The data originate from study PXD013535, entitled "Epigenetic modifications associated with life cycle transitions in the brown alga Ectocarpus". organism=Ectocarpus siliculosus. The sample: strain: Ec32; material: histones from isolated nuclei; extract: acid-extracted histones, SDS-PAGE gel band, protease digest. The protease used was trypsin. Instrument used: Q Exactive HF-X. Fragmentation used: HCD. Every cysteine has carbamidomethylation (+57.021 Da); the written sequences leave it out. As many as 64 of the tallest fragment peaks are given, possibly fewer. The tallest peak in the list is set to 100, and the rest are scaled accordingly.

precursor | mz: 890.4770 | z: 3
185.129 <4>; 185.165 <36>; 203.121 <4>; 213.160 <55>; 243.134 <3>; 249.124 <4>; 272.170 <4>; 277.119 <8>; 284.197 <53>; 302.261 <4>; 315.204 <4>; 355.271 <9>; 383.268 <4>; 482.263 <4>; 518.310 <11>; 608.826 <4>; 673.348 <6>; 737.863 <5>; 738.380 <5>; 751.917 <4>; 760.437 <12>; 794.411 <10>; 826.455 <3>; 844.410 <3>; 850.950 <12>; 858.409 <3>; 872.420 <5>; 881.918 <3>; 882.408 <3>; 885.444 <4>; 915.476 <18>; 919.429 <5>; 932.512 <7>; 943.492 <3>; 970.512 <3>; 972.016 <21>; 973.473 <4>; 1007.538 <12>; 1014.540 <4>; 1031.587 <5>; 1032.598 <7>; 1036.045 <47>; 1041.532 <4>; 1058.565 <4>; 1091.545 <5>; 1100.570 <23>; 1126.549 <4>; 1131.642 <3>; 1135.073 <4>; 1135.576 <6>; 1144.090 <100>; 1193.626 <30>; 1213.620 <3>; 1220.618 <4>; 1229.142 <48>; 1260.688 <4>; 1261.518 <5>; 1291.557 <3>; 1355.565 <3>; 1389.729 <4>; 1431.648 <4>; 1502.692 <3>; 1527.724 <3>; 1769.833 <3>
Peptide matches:
  VLAVSEGALEILEEQRGDIEPVFR: confident
Chemical formula: C118H193N31O39 | Precursor error: +0.7 ppm | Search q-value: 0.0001 | From protein: peptidylprolyl isomerase (Esi_0201_0031, D8LI28) | Position in protein: 104-127 | Precursor neutral mass: 2668.409 Da
Assigned peaks: 1144.09 [y20^2+], 213.16 [b2], 284.20 [b3], 1229.14 [y22^2+], 1036.05 [y18^2+], 185.17 [a2], 1193.63 [y21^2+], 1100.57 [y19^2+], 972.02 [y16^2+], 915.48 [y15^2+], 1007.54 [y17^2+], 850.95 [y14^2+], 760.44 [y6], 518.31 [y4], 794.41 [y13^2+], 355.27 [a4], 1135.58 [y20-NH3^2+], 673.35 [y11^2+], 737.86 [y12^2+], 383.27 [b4], 185.13 [internal-LA], 1220.62 [y22-NH3^2+], 1135.07 [y20-H2O^2+], 608.83 [y10^2+], 243.13 [internal-LE]